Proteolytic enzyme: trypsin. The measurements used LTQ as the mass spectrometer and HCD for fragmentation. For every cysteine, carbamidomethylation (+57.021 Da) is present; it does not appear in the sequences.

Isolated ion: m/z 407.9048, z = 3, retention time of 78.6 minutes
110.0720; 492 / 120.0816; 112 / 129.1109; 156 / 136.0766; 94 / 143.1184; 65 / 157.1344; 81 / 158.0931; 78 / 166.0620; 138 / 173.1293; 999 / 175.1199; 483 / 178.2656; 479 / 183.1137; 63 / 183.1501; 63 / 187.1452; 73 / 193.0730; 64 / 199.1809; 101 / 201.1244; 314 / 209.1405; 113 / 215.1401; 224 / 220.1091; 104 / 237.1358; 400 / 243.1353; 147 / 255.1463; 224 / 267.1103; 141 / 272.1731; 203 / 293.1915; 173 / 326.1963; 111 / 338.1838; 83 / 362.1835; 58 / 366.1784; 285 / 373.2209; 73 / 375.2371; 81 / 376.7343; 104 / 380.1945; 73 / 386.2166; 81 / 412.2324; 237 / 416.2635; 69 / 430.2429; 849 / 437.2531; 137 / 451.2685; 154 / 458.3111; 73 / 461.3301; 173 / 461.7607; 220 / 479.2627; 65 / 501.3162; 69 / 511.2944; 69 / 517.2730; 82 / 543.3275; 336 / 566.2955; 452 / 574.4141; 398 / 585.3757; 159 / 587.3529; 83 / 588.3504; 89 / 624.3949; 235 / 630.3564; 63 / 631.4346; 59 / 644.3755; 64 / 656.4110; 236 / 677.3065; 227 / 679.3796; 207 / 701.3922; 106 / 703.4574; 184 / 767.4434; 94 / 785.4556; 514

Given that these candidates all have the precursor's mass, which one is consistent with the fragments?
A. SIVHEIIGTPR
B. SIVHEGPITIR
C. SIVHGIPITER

A, that is, SIVHEIIGTPR. The b and y ion matches total 13 for A, 8 for B and 6 for C.

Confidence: confident, 99%
Ion assignments:
- H immonium, 110.0720
- y1-NH3, 158.0931
- a2, 173.1293
- y1, 175.1199
- b2-H2O, 183.1137
- b2, 201.1244
- internal VH-CO, 209.1405
- internal EI-CO, 215.1401
- internal VH, 237.1358
- internal EI, 243.1353
- y2-NH3, 255.1463
- internal HE, 267.1103
- y2, 272.1731
- internal HEI-H2O, 362.1835
- internal VHE, 366.1784
- y3, 373.2209
- internal HEI, 380.1945
- y4-H2O, 412.2324
- y4, 430.2429
- b4, 437.2531
- y8²⁺, 461.7607
- internal IVHE, 479.2627
- y9²⁺, 511.2944
- y5, 543.3275
- b5, 566.2955
- y6, 656.4110
- b6, 679.3796
- y7-H2O, 767.4434
- y7, 785.4556